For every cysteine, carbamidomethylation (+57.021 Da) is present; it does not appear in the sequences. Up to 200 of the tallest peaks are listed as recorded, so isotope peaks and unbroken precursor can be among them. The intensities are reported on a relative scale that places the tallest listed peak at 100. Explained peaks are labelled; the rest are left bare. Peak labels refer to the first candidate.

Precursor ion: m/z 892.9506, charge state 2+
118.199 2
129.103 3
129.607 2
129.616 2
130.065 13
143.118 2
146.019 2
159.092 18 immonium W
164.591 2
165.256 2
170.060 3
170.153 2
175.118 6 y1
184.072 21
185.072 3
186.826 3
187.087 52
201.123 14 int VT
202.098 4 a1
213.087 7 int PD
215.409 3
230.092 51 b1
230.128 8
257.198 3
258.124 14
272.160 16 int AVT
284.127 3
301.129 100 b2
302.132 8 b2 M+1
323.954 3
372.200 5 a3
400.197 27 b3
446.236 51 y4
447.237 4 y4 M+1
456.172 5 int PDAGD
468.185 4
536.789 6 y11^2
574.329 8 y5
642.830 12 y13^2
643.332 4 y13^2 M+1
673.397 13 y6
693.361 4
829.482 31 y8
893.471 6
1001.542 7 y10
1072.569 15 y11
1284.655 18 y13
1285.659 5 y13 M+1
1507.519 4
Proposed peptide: [+43.0058]-WAVTPDAGDGVVKPSSR
Assignment confidence: 85%
Other possibilities: none found
Modified residues: carbamylation on the N-terminus
Elemental formula: C77H121N23O26
Calculated monoisotopic mass: 1783.8853 Da
Precursor mass error: +0.7 ppm
Matched intensity: 72%
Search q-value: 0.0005
Residues the ladder does not order: P5-D6, G8-D9, G10-V11, P14-S16

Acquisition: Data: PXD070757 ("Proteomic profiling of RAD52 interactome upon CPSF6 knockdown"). The sample comes from Homo sapiens. Conditions of this sample: strain: HEK293T; material: cells; genotype: control shRNA; treatment: RAD52-FLAG bait; extract: anti-FLAG immunoprecipitation. Digest: trypsin. Peptides were fragmented with HCD and the spectra were recorded on Q Exactive.